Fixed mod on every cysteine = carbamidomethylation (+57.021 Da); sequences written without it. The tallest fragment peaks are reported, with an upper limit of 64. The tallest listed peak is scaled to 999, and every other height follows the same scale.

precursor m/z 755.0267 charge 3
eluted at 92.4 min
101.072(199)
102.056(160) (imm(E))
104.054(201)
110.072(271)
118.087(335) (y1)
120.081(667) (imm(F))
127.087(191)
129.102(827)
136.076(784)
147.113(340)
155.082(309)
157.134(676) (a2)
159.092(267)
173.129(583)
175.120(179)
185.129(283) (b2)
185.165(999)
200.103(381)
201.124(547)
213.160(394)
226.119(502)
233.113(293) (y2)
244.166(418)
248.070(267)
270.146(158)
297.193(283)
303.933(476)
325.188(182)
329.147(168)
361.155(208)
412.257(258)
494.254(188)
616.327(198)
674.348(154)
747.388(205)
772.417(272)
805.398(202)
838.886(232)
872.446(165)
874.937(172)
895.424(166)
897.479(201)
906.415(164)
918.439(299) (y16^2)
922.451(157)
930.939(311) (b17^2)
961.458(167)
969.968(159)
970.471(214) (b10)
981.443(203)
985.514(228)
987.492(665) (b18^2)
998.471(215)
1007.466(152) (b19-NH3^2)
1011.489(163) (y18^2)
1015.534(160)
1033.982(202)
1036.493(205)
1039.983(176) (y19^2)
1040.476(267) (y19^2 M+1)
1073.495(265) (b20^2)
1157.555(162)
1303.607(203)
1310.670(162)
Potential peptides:
#1 ALGGEDDLAKREDEFVDLGDV [90%]
Modified residues: none
Matched intensity: 26%
Backbone bonds with an ion: 8 of 20
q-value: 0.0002
From protein: Myotubularin-related protein 12 (Mtmr12, Q80TA6)
Organism: Mus musculus
Neutral mass: 2262.058 Da

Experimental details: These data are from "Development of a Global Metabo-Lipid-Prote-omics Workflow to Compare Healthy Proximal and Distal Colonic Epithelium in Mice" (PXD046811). Taxonomy: Mus musculus. Experimental condition: genotype: wild type; health: healthy. Protein digestion was performed with trypsin. MS/MS on Q Exactive HF-X, fragmentation by HCD.